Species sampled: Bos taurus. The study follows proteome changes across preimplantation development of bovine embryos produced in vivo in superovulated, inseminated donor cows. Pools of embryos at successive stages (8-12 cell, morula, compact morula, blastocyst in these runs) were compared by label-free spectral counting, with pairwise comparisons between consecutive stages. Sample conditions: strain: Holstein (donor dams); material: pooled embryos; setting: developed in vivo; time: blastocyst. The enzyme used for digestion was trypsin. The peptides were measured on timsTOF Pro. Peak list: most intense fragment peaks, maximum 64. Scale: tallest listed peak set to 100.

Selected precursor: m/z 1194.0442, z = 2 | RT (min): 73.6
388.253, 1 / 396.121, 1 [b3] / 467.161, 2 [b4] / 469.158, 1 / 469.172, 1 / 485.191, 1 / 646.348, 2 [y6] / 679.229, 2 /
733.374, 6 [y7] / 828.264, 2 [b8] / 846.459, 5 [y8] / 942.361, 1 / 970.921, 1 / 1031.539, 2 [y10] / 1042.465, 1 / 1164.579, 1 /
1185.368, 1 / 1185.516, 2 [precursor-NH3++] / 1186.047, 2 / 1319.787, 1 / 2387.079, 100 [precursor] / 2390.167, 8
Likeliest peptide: TM[+15.9949]M[+15.9949]AC[+57.0215]GGSIQTSVNALSSDVLGR
How sure: 90%
Modifications: oxidation on M2, oxidation on M3 and carbamidomethylation on C5
Molecular formula: C94H163N29O37S3
Error: -7.9 ppm
Intensity explained: 84%
Observed mass: 2386.074 Da